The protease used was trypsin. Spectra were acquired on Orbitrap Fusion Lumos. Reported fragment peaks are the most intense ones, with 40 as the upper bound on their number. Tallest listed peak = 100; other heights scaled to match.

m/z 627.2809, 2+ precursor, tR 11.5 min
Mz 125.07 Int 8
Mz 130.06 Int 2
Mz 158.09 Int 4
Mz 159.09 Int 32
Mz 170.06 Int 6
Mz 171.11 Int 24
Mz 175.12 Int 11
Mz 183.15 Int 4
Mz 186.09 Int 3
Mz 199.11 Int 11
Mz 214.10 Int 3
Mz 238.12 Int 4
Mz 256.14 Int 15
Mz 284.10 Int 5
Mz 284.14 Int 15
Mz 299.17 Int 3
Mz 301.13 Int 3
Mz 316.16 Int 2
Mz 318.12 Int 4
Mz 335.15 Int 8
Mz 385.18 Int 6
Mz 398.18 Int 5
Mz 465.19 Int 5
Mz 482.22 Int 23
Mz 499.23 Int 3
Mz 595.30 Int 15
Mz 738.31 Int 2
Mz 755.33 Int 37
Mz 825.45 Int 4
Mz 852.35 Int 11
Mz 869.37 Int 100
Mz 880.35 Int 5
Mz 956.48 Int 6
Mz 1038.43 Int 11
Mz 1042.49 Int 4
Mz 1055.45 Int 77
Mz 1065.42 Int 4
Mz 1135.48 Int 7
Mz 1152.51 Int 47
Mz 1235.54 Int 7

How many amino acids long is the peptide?
A total of 9 residues.

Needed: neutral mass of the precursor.
A neutral mass of 1252.547 Da follows from (m/z − 1.00728) × 2.

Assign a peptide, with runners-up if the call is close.
TPWNC[Carbamidomethyl]IFC[Carbamidomethyl]R
Match probability: 0.99

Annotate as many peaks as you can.
y1-NH3: 158.09
imm. W: 159.09
a2: 171.11
y1: 175.12
b2: 199.11
internal PW-CO: 256.14
internal PW: 284.14
internal WN: 301.13
y2-NH3: 318.12
y2: 335.15
b3: 385.18
internal PWN: 398.18
y3-NH3: 465.19
y3: 482.22
b4: 499.23
y4: 595.30
y5-NH3: 738.31
y5: 755.33
y6-NH3: 852.35
y6: 869.37
y7-NH3: 1038.43
y7: 1055.45
y8-NH3: 1135.48
y8: 1152.51

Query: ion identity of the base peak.
The peak at m/z 869.37 comes from y6, that is, the last 6 residues (NCIFCR), charge 1+.

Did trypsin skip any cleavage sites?
No site was missed.

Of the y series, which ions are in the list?
y1, y2, y3, y4, y5, y6, y7 and y8.